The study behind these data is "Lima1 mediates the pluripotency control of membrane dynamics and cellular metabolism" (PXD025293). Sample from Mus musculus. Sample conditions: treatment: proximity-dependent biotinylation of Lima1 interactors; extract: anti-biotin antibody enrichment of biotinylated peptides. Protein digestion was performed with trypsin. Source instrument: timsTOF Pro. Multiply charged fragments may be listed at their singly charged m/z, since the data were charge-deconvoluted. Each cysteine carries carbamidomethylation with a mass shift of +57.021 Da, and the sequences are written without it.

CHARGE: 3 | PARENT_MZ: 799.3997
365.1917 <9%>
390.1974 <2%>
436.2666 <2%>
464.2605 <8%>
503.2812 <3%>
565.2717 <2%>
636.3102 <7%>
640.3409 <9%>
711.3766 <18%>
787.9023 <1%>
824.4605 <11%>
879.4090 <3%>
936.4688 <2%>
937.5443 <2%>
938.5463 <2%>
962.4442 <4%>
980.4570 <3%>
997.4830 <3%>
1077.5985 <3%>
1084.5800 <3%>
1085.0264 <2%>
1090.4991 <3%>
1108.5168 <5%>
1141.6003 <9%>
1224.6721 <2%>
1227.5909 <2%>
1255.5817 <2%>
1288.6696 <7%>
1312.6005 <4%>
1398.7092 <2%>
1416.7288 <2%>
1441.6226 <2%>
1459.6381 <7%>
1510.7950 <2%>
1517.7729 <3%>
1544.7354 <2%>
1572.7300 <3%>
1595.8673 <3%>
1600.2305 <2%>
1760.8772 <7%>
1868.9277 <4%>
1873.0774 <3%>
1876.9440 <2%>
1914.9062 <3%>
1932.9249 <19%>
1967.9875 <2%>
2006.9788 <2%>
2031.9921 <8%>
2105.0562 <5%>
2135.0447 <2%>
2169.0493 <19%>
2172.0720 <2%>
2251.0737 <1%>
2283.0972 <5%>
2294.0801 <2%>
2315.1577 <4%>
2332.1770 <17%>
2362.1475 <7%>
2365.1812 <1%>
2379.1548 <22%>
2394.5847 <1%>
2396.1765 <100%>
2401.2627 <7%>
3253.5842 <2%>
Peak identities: 365.19: b3, 390.20: y3, 436.27: a4, 464.26: b4, 503.28: y4, 636.31: b6, 640.34: y5, 711.38: y6, 787.90: y14^2, 824.46: y7, 879.41: b8, 937.54: y8, 962.44: b9-18, 980.46: b9, 1077.60: y10-64, 1084.58: y9, 1085.03: y19^2, 1090.50: b10-18, 1108.52: b10, 1141.60: y10, 1224.67: y11-64, 1227.59: a11, 1255.58: b11, 1288.67: y11, 1312.60: b12, 1398.71: y12-18, 1416.73: y12, 1441.62: b13-18, 1459.64: b13, 1510.80: y14-64, 1517.77: y13, 1544.74: a14, 1572.73: b14, 1760.88: y15, 1868.93: y17-64, 1914.91: y17-18, 1932.92: y17, 1967.99: y18-64, 2006.98: b18, 2031.99: y18, 2105.06: y19-64, 2135.04: b19, 2169.05: y19, 2283.10: y20, 2396.18: precursor
Proposed peptide: LNHVGDWGTQFGM[+15.9949]LIAHLQDK
Conf.: 99%
Mods: oxidation on M13
Elemental formula: C107H162N30O31S
Backbone bonds with an ion: 18 of 20
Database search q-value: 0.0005
Protein match: Arginine--tRNA ligase, cytoplasmic (Rars1, Q9D0I9)